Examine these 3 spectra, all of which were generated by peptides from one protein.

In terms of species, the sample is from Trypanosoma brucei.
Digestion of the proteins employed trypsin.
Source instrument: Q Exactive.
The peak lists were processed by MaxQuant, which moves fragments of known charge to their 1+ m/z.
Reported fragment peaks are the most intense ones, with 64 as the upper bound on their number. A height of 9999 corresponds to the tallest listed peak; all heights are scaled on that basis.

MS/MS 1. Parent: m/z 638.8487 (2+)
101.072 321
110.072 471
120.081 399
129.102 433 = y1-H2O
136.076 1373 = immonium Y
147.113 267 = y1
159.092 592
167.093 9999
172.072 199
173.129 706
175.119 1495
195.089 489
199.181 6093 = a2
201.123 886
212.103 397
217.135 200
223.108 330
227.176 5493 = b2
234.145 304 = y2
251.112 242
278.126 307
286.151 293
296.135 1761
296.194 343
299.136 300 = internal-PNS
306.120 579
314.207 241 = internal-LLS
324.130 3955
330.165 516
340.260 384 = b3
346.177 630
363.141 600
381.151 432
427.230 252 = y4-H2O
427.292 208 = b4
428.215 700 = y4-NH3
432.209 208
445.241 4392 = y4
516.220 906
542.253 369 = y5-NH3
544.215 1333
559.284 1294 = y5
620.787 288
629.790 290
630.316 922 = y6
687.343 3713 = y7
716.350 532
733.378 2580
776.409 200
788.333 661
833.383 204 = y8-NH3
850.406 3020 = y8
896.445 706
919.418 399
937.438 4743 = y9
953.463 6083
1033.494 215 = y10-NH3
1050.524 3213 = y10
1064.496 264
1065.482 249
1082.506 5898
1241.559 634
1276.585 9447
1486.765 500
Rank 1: LLLSYGANPNSK (0.99)

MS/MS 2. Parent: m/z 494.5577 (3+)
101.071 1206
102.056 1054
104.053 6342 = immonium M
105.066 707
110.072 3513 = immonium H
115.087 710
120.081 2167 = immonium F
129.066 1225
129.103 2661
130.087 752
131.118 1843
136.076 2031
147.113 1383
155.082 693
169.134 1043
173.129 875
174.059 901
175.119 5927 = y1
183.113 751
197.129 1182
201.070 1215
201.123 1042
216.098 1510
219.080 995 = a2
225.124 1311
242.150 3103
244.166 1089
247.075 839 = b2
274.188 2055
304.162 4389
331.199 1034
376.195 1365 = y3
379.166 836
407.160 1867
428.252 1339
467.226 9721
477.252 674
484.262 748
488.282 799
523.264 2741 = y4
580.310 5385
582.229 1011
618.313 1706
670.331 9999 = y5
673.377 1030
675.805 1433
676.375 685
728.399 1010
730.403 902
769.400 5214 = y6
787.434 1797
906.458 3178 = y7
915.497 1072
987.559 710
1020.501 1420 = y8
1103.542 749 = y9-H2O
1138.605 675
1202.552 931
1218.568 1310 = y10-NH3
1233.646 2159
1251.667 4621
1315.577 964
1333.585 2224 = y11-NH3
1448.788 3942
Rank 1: MDNTNHVFFSNR (0.99)

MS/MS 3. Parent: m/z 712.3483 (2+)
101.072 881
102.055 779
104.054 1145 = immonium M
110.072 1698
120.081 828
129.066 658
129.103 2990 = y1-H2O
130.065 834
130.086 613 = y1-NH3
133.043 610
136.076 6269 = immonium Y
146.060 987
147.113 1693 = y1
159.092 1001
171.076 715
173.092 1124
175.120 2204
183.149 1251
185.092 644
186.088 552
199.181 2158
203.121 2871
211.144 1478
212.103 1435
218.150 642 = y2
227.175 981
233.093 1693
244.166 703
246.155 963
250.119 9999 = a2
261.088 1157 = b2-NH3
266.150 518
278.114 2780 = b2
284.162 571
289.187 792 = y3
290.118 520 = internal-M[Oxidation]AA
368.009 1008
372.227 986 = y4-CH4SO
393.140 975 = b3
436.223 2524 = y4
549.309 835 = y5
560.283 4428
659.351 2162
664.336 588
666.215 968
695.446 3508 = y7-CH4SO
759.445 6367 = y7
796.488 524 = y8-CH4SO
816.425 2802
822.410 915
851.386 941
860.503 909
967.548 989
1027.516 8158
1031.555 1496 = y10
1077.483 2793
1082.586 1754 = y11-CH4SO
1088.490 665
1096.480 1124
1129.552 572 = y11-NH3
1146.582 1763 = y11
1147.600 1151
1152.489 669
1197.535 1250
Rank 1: NYDGNTPLIM[Oxidation]AAK (0.99)

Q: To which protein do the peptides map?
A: Ankyrin repeat protein (Tb11.02.2520, Q385S7).

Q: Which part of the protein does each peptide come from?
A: NYDGNTPLIMAAK (74-86), LLLSYGANPNSK (229-240), MDNTNHVFFSNR (306-317).

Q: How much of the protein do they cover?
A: 9% of the sequence (37 out of 392 residues).